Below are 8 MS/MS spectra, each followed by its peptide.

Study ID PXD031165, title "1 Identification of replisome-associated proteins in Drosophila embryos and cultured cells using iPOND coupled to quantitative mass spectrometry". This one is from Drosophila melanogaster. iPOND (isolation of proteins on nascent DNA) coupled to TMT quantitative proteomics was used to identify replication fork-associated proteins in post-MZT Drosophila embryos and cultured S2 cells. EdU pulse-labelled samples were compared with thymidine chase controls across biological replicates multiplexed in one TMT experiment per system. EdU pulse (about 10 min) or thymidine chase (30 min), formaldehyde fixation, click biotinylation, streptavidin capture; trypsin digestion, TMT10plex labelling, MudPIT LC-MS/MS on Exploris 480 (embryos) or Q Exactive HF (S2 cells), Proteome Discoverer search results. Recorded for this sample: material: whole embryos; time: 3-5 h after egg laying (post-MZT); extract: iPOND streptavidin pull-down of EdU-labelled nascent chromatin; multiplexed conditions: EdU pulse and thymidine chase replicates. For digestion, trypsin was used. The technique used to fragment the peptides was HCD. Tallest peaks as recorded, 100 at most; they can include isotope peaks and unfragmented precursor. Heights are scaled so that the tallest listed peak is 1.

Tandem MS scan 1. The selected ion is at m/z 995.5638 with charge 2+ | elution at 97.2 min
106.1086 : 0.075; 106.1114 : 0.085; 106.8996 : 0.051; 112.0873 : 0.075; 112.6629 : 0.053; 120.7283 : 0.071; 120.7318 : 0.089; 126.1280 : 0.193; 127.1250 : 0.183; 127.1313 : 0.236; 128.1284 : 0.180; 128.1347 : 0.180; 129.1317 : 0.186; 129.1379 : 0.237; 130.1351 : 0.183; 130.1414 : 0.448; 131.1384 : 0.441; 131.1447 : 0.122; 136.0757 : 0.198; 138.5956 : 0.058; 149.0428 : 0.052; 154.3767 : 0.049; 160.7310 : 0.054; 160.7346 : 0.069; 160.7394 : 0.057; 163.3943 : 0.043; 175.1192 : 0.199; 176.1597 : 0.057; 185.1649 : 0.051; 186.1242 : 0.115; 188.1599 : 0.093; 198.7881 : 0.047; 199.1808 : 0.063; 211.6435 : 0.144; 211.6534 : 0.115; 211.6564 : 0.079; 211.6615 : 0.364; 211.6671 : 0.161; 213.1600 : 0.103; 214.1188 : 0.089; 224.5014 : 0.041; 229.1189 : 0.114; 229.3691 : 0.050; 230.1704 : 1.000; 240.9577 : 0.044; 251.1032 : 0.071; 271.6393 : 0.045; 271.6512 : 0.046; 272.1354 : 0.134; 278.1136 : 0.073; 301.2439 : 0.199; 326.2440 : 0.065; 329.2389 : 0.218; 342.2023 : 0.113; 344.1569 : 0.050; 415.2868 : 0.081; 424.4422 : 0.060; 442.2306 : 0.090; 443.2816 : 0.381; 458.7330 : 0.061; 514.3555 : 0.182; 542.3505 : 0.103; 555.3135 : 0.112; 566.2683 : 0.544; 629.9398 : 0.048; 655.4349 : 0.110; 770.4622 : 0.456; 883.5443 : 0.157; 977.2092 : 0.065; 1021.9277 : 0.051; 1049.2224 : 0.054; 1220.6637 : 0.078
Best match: (tmt)-VNVLDLIVLTDYNNR, firm
Peak labels: 112.0873 imm(R-17) | 126.1280 reporter ion | 127.1250 reporter ion | 127.1313 reporter ion | 128.1284 reporter ion | 128.1347 reporter ion | 129.1317 reporter ion | 129.1379 reporter ion | 130.1351 reporter ion | 130.1414 reporter ion | 131.1384 reporter ion | 131.1447 reporter ion | 136.0757 imm(Y) | 175.1192 y1 | 230.1704 cleaved tag | 272.1354 y2-17 | 301.2439 a1 | 326.2440 int. LIV | 329.2389 b1 | 342.2023 int. LDL | 415.2868 a2 | 442.2306 int. NVLD | 443.2816 b2 | 514.3555 a3 | 542.3505 b3 | 566.2683 y4 | 655.4349 b4 | 770.4622 b5 | 883.5443 b6 | 1220.6637 y10

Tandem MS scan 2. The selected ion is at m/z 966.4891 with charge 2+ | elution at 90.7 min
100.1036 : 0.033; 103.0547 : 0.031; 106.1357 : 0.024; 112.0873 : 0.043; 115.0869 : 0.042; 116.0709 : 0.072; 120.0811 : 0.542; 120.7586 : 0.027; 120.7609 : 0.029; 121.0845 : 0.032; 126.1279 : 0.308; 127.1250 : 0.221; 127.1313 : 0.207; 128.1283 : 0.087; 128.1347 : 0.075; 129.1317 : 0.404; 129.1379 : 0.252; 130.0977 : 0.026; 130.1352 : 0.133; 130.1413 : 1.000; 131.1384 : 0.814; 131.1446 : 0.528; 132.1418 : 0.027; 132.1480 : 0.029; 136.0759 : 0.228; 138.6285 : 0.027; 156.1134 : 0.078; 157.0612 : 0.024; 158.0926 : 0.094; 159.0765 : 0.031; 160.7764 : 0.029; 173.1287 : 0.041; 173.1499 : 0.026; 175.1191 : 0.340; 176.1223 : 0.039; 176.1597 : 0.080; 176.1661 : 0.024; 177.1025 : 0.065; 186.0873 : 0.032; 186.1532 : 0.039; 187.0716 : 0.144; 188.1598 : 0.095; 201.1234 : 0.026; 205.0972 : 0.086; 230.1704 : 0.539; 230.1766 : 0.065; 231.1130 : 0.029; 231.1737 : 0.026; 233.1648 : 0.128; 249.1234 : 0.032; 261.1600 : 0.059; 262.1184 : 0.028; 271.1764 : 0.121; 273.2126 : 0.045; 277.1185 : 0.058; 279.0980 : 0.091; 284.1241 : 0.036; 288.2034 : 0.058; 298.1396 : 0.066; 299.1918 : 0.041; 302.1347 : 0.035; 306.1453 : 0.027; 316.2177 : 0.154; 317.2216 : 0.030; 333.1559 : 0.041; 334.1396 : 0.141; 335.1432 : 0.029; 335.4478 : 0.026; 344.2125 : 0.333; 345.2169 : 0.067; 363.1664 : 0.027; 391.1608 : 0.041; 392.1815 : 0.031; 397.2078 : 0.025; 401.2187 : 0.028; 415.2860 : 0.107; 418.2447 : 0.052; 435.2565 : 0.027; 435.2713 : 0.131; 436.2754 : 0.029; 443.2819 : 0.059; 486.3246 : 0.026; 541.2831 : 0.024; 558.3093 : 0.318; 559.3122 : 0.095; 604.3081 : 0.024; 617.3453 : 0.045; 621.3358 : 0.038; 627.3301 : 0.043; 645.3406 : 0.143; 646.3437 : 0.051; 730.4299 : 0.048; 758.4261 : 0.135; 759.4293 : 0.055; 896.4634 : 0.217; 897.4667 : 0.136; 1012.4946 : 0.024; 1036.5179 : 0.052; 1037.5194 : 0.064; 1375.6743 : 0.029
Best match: (tmt)-NVDSLYDAGFGEFLR, firm
Peak labels: 112.0873 imm(R-17) | 120.0811 imm(F) | 121.0845 imm(F) 13C | 126.1279 reporter ion | 127.1250 reporter ion | 127.1313 reporter ion | 128.1283 reporter ion | 128.1347 reporter ion | 129.1317 reporter ion | 129.1379 reporter ion | 130.1352 reporter ion | 130.1413 reporter ion | 131.1384 reporter ion | 131.1446 reporter ion | 132.1418 reporter ion 13C | 132.1480 reporter ion 13C | 136.0759 imm(Y) | 158.0926 y1-17 | 159.0765 int. DA-28 | 173.1287 int. SL-28 | 175.1191 y1 | 176.1223 y1 13C | 177.1025 int. GF-28 | 187.0716 int. DA | 201.1234 int. SL | 205.0972 int. GF | 230.1704 cleaved tag | 231.1737 cleaved tag 13C | 233.1648 int. FL-28 | 249.1234 int. EF-28 | 261.1600 int. FL | 262.1184 int. GFG | 271.1764 y2-17 | 277.1185 int. EF | 279.0980 int. YD | 284.1241 int. VDS-18 | 288.2034 y2 | 302.1347 int. VDS | 316.2177 a1 | 317.2216 a1 13C | 333.1559 int. AGFG | 334.1396 int. FGE | 335.1432 int. FGE 13C | 344.2125 b1 | 345.2169 b1 13C | 391.1608 int. DAGF | 392.1815 int. LYD | 415.2860 a2 | 418.2447 y3-17 | 435.2713 y3 | 436.2754 y3 13C | 443.2819 b2 | 541.2831 b3-17 | 558.3093 b3 | 559.3122 b3 13C | 604.3081 y5-17 | 617.3453 a4 | 621.3358 y5 | 627.3301 b4-18 | 645.3406 b4 | 646.3437 b4 13C | 730.4299 a5 | 758.4261 b5 | 759.4293 b5 13C | 896.4634 y8 | 897.4667 y8 13C | 1036.5179 b7 | 1037.5194 b7 13C

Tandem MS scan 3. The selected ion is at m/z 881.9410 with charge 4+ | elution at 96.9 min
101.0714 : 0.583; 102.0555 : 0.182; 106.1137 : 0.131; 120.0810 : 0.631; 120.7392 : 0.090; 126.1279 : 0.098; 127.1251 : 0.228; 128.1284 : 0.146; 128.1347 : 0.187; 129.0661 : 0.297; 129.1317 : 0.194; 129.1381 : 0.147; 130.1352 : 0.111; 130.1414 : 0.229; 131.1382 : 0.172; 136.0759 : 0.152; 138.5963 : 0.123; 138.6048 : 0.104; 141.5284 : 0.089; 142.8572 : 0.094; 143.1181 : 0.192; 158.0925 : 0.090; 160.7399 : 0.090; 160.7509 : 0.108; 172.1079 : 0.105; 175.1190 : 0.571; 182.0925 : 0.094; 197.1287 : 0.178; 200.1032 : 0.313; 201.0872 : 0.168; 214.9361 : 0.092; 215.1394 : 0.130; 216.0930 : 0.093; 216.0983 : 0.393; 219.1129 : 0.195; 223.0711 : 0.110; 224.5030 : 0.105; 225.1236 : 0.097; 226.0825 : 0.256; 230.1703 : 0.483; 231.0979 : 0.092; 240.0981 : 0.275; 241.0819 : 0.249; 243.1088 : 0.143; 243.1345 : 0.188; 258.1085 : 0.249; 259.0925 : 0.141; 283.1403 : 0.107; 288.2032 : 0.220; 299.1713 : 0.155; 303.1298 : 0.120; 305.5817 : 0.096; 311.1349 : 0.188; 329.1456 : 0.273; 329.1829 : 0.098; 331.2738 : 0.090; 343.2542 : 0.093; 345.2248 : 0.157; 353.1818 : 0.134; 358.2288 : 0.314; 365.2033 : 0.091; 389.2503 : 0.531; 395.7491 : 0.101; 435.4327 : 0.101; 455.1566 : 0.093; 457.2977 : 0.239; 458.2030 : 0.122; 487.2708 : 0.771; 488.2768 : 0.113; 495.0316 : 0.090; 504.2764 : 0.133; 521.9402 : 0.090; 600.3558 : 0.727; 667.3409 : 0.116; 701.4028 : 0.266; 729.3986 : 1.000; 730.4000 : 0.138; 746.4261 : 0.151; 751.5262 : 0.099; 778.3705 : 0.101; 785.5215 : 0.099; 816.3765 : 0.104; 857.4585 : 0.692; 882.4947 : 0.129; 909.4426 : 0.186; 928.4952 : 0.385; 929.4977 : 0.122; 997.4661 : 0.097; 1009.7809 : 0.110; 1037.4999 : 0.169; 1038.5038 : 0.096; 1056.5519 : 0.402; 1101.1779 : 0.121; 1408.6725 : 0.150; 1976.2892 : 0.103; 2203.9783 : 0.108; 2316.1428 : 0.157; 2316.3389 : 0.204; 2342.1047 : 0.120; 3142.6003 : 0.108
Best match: (tmt)-QELEQAQFAEQAVSSQIEEIQNQYDTLR, firm
Peak labels: 101.0714 imm(Q) | 102.0555 imm(E) | 120.0810 imm(F) | 126.1279 reporter ion | 127.1251 reporter ion | 128.1284 reporter ion | 128.1347 reporter ion | 129.1317 reporter ion | 129.1381 reporter ion | 130.1352 reporter ion | 130.1414 reporter ion | 131.1382 reporter ion | 136.0759 imm(Y) | 158.0925 y1-17 | 175.1190 y1 | 230.1703 cleaved tag | 288.2032 y2 | 299.1713 int. QAV | 303.1298 int. SSQ | 311.1349 int. EQA-18 | 329.1456 int. EQA | 329.1829 int. SQI | 358.2288 b1 | 389.2503 y3 | 487.2708 b2 | 488.2768 b2 13C | 504.2764 y4 | 600.3558 b3 | 667.3409 y5 | 701.4028 a4 | 729.3986 b4 | 730.4000 b4 13C | 778.3705 y6-17 | 857.4585 b5 | 909.4426 y7 | 928.4952 b6 | 929.4977 b6 13C | 1037.4999 y8 | 1038.5038 y8 13C | 1056.5519 b7 | 1408.6725 y11

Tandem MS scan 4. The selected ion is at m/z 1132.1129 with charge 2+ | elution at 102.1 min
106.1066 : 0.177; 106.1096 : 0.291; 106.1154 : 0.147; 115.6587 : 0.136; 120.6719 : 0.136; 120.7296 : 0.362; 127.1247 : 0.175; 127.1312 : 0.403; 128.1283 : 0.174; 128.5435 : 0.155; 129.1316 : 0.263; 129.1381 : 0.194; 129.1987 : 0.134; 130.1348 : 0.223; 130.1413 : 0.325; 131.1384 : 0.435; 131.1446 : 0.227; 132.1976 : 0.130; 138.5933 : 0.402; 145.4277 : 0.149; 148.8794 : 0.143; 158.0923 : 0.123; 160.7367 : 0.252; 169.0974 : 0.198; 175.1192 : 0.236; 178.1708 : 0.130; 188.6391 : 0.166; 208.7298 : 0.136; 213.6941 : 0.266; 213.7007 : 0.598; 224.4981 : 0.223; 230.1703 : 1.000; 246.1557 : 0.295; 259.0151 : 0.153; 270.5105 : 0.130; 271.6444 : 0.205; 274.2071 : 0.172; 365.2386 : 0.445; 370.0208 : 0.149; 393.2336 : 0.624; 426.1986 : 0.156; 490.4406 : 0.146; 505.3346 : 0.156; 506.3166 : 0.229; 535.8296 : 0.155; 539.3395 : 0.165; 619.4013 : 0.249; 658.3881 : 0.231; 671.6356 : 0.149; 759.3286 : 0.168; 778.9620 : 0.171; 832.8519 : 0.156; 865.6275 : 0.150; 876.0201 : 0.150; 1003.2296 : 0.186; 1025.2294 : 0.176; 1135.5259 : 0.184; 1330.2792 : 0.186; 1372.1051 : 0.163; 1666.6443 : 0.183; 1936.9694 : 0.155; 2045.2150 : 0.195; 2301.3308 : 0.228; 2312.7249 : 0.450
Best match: (tmt)-YILLDPAEQFADIVAEAR, good
Peak labels: 127.1247 reporter ion | 127.1312 reporter ion | 128.1283 reporter ion | 129.1316 reporter ion | 129.1381 reporter ion | 130.1348 reporter ion | 130.1413 reporter ion | 131.1384 reporter ion | 131.1446 reporter ion | 158.0923 y1-17 | 175.1192 y1 | 230.1703 cleaved tag | 246.1557 y2 | 365.2386 a1 | 393.2336 b1 | 426.1986 int. PAEQ | 506.3166 b2 | 619.4013 b3 | 658.3881 y6

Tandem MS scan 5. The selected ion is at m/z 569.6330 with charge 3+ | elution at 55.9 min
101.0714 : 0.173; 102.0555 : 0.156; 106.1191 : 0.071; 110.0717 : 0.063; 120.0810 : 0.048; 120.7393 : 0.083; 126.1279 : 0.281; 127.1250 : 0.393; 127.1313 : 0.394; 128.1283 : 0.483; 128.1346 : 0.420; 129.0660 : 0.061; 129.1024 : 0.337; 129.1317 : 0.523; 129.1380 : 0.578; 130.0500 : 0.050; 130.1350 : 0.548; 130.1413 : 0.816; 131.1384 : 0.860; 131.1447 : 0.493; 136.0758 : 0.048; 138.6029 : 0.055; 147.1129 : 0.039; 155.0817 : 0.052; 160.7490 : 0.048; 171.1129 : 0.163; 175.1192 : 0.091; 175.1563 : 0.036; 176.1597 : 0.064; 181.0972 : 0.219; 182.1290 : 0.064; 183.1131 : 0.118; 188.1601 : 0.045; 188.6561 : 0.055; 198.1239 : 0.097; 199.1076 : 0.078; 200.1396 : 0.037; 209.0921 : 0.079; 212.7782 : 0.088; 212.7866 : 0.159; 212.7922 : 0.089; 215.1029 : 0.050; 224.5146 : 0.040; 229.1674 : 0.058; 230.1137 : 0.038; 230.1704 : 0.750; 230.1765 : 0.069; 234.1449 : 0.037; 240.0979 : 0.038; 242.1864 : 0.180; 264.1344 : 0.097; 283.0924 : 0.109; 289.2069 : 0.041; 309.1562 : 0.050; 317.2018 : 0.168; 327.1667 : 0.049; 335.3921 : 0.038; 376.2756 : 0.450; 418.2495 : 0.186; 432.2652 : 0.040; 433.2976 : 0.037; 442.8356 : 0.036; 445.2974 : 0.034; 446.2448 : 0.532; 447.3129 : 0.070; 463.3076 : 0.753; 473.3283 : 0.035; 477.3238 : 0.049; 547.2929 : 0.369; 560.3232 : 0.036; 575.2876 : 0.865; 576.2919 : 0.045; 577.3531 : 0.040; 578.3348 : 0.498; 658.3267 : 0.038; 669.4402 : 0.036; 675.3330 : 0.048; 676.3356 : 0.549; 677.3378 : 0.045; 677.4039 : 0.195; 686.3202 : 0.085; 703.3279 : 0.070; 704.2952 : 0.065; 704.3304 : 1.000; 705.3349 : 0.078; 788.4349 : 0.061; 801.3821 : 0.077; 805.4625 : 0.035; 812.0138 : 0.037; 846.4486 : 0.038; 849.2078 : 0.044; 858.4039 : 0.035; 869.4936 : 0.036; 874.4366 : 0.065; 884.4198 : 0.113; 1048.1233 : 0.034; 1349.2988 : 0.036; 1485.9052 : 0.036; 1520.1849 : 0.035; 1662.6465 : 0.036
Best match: (tmt)-SEEEPTQVDSK(tmt), firm
Peak labels: 101.0714 imm(Q) | 102.0555 imm(E) | 126.1279 reporter ion | 127.1250 reporter ion | 127.1313 reporter ion | 128.1283 reporter ion | 128.1346 reporter ion | 129.1317 reporter ion | 129.1380 reporter ion | 130.1350 reporter ion | 130.1413 reporter ion | 131.1384 reporter ion | 131.1447 reporter ion | 171.1129 int. PT-28 | 181.0972 int. PT-18 | 199.1076 int. PT | 215.1029 int. VD | 230.1137 int. TQ | 230.1704 cleaved tag | 289.2069 a1 | 309.1562 int. PTQ-18 | 317.2018 b1 | 327.1667 int. PTQ | 376.2756 y1 | 418.2495 a2 | 445.2974 y2-18 | 446.2448 b2 | 463.3076 y2 | 547.2929 a3 | 560.3232 y3-18 | 575.2876 b3 | 576.2919 b3 13C | 578.3348 y3 | 676.3356 a4 | 677.3378 a4 13C | 677.4039 y4 | 686.3202 b4-18 | 704.3304 b4 | 705.3349 b4 13C | 788.4349 y5-17 | 801.3821 b5 | 805.4625 y5 | 884.4198 b6-18

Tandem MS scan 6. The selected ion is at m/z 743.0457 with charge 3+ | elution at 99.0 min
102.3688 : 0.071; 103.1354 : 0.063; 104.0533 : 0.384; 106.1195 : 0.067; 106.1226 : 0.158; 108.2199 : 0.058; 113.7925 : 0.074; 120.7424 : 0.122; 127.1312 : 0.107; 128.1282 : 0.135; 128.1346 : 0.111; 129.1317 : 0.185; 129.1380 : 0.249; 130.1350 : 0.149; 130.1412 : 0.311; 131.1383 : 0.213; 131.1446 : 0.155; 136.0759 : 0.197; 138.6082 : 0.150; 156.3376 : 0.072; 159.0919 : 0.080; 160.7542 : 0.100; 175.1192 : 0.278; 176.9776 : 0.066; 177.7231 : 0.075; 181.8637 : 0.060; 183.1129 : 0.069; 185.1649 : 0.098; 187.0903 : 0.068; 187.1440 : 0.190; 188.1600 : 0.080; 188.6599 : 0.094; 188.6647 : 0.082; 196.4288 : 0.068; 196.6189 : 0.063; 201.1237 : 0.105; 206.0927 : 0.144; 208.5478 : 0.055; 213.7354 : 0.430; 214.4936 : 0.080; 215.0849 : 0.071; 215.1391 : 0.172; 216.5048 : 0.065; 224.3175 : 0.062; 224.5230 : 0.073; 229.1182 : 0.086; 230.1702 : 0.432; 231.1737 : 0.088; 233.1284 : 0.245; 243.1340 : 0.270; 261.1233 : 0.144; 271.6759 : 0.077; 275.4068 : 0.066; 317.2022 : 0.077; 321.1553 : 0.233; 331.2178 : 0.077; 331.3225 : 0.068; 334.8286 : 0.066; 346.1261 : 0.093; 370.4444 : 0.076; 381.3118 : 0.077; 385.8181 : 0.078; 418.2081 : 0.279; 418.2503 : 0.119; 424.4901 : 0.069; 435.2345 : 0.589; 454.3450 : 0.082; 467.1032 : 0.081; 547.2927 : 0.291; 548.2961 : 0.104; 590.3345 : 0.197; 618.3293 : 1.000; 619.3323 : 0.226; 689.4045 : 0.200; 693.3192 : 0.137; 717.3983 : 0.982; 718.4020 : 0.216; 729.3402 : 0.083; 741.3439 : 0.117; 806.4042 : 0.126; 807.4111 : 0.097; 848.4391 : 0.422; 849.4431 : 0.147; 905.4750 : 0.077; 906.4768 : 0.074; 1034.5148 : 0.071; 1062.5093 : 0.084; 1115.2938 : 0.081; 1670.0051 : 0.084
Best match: (tmt)-STEAVMMTLEVLEEPYR, firm
Peak labels: 104.0533 imm(M) | 127.1312 reporter ion | 128.1282 reporter ion | 128.1346 reporter ion | 129.1317 reporter ion | 129.1380 reporter ion | 130.1350 reporter ion | 130.1412 reporter ion | 131.1383 reporter ion | 131.1446 reporter ion | 136.0759 imm(Y) | 175.1192 y1 | 187.1440 int. TL-28 | 201.1237 int. EV-28 | 215.1391 int. TL | 229.1182 int. EV | 230.1702 cleaved tag | 231.1737 cleaved tag 13C | 233.1284 int. PY-28 | 243.1340 int. LE | 261.1233 int. PY | 317.2022 b1 | 321.1553 y2-17 | 418.2081 y3-17 | 418.2503 b2 | 435.2345 y3 | 547.2927 b3 | 548.2961 b3 13C | 590.3345 a4 | 618.3293 b4 | 619.3323 b4 13C | 689.4045 a5 | 693.3192 y5 | 717.3983 b5 | 718.4020 b5 13C | 806.4042 y6 | 807.4111 y6 13C | 848.4391 b6 | 849.4431 b6 13C | 905.4750 y7 | 906.4768 y7 13C | 1034.5148 y8 | 1062.5093 b8-18

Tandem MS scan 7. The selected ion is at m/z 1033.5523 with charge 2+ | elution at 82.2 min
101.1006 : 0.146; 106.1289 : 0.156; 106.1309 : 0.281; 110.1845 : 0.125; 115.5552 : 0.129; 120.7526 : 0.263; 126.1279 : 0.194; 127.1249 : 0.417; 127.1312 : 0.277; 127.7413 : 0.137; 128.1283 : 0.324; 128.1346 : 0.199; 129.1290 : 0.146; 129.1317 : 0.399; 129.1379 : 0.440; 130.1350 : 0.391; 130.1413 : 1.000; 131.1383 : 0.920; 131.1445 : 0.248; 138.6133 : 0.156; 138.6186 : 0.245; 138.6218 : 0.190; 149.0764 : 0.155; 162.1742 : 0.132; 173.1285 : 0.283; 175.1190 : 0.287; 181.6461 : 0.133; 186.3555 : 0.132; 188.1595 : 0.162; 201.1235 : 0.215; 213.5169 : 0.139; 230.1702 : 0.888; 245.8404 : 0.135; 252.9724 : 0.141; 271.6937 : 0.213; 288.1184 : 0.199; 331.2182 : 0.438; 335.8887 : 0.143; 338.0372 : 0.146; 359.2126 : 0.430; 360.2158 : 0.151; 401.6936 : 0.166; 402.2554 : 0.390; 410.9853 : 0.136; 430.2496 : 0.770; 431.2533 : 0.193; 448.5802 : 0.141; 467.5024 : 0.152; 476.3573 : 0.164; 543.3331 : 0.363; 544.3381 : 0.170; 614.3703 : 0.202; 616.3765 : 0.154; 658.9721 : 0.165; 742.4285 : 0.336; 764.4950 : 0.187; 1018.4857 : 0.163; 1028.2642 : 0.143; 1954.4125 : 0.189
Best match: (tmt)-EALAQISEYSEAGLTVR, good
Peak labels: 126.1279 reporter ion | 127.1249 reporter ion | 127.1312 reporter ion | 128.1283 reporter ion | 128.1346 reporter ion | 129.1290 reporter ion | 129.1317 reporter ion | 129.1379 reporter ion | 130.1350 reporter ion | 130.1413 reporter ion | 131.1383 reporter ion | 131.1445 reporter ion | 175.1190 y1 | 230.1702 cleaved tag | 288.1184 int. SEA | 331.2182 a1 | 359.2126 b1 | 360.2158 b1 13C | 402.2554 a2 | 430.2496 b2 | 431.2533 b2 13C | 543.3331 b3 | 544.3381 b3 13C | 614.3703 b4 | 616.3765 y6 | 742.4285 b5

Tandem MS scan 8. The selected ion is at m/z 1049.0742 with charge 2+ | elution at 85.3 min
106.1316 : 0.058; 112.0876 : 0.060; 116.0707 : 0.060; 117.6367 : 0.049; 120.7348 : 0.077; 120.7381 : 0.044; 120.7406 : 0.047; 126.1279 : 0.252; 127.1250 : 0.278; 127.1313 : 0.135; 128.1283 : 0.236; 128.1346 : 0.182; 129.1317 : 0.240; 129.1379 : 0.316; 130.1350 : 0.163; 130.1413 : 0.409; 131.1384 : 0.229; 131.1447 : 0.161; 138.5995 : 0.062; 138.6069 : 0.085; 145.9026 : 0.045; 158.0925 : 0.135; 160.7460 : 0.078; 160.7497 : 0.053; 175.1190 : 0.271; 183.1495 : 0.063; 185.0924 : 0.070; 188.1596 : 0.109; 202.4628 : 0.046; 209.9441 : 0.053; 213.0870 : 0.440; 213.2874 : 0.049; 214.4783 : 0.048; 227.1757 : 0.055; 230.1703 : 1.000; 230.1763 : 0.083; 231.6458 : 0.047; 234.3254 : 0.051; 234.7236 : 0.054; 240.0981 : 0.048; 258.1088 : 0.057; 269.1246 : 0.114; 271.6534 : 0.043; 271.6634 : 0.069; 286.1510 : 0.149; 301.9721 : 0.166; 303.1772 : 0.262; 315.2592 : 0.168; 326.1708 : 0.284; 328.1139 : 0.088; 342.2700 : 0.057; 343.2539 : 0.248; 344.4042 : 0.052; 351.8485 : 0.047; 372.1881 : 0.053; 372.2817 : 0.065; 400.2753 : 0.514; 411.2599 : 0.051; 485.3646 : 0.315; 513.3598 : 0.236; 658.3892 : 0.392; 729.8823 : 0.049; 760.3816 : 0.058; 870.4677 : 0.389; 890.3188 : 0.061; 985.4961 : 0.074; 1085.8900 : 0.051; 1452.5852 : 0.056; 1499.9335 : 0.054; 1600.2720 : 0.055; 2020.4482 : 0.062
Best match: (tmt)-IGIIGGSGLDDPDILEQR, good
Peak labels: 112.0876 imm(R-17) | 126.1279 reporter ion | 127.1250 reporter ion | 127.1313 reporter ion | 128.1283 reporter ion | 128.1346 reporter ion | 129.1317 reporter ion | 129.1379 reporter ion | 130.1350 reporter ion | 130.1413 reporter ion | 131.1384 reporter ion | 131.1447 reporter ion | 158.0925 y1-17 | 175.1190 y1 | 185.0924 int. DP-28 | 213.0870 int. DP | 227.1757 int. II | 230.1703 cleaved tag | 240.0981 int. EQ-18 | 258.1088 int. EQ | 286.1510 y2-17 | 303.1772 y2 | 315.2592 a1 | 326.1708 int. PDI | 328.1139 int. DDP | 343.2539 b1 | 372.2817 a2 | 400.2753 b2 | 485.3646 a3 | 513.3598 b3 | 658.3892 y5 | 870.4677 y7 | 985.4961 y8